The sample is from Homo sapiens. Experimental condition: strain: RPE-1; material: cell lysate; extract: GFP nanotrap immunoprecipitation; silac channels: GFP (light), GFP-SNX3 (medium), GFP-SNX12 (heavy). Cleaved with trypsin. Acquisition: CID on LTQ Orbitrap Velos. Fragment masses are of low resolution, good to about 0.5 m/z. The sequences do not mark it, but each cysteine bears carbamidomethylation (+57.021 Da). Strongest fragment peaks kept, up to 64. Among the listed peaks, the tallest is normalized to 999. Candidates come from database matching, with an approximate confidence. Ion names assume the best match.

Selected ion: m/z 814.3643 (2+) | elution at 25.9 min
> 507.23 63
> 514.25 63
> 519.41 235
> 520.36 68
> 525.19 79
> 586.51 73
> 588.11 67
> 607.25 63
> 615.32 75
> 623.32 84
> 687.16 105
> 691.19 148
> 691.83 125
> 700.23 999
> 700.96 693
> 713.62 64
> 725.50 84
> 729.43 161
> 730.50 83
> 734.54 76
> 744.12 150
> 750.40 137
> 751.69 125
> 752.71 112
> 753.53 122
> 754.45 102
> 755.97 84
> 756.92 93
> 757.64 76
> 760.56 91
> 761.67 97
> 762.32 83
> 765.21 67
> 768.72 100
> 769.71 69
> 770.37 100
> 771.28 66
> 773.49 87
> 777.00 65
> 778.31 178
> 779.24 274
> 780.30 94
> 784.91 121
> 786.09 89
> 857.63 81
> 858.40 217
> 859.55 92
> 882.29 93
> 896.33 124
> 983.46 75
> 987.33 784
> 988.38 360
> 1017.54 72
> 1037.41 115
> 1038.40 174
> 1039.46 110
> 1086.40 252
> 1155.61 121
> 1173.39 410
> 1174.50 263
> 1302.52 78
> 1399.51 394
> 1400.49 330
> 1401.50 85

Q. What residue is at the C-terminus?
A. Lysine [K].

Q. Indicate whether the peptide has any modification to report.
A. Yes, this peptide carries a heavy SILAC label on K14.

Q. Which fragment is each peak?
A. 514.25 y4 | 615.32 y5 +T | 858.40 y7 +EN | 987.33 y8 +E | 1086.40 y9 +V | 1173.39 y10 +S | 1302.52 y11 +E | 1399.51 y12 +P | 700.23 y12 2+ | 770.37 b7 | 525.19 b5-NH3 | 882.29 b8-NH3 | 859.55 y7 M+1 | 988.38 y8 M+1 | 1174.50 y10 M+1 | 1400.49 y12 M+1

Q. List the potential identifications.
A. {"NNPESVEENTTEEK[Label:13C(6)15N(2)]": "99%"}

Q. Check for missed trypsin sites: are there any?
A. The peptide contains none.